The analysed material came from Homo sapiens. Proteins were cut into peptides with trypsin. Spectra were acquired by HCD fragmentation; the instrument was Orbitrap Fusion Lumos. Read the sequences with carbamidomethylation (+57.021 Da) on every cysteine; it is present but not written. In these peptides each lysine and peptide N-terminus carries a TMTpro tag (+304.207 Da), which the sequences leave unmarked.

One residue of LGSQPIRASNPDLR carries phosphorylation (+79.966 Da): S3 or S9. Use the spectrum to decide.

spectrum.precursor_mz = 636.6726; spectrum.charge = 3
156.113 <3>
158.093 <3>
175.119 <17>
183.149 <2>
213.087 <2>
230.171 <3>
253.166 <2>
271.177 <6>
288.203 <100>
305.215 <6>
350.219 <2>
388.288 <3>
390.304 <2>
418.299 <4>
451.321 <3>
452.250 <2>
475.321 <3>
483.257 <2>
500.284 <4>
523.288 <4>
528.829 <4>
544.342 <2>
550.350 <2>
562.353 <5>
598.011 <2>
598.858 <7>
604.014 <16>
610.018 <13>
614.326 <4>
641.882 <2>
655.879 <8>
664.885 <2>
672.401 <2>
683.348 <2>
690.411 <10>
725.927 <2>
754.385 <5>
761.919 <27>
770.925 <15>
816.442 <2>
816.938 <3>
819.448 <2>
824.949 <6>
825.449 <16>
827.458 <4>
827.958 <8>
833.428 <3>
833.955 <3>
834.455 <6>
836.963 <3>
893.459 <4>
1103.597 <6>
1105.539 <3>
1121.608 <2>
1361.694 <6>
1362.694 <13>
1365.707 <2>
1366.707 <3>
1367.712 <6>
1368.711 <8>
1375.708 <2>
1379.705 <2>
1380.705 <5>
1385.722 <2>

The answer is S9, corresponding to LGSQPIRAS(+79.97)NPDLR. There is a fit between b7 2+ at 528.829, b3 at 562.353 and b4 at 690.411 and S9, and none between b7 2+ at 528.829, b3 at 562.353 and b4 at 690.411 and S3.

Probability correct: 99%
Interpreted peaks: y2 288.203, b12-H3PO4 2+ 761.919, y1 175.119, precursor-H3PO4 3+ 604.014, b4 690.411, b10-H3PO4 2+ 655.879, b9-H3PO4 2+ 598.858, cleaved tag 305.215, y2-NH3 271.177, b3 562.353, y7-H3PO4 754.385, b1 418.299, b7 2+ 528.829, y4 500.284, y5 614.326, y1-NH3 158.093, b2 475.321, y6-H3PO4 683.348, b3-H2O 544.342, a1 390.304, int. PD 213.087, b4-H2O 672.401, y4-NH3 483.257